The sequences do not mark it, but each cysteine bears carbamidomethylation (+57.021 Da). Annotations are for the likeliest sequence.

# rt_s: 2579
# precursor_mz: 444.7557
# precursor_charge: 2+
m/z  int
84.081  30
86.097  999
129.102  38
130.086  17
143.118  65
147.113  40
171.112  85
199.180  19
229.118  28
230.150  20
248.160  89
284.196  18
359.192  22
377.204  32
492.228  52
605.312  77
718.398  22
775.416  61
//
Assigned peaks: Imm-K-NH3 (84.08), Imm-L/I (86.10), y1-H2O (129.10), y1-NH3 (130.09), a2 (143.12), y1 (147.11), b2 (171.11), internal VE (229.12), y2-H2O (230.15), y2 (248.16), y3-H2O (359.19), y3 (377.20), y6 (718.40), y7 (775.42)
Peptide call: LGVELETK (99%)
Mods: none
Chemical formula: C39H69N9O14
Protein: Uncharacterized protein (PANT1444_LOCUS12103, A0A6T7S4T0)
Neutral mass: 887.497 Da

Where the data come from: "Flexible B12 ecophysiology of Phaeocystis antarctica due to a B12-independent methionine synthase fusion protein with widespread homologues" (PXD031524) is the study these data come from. Organism of origin: Phaeocystis antarctica. Proteins were proteolysed with trypsin. Which instrument? Q Exactive.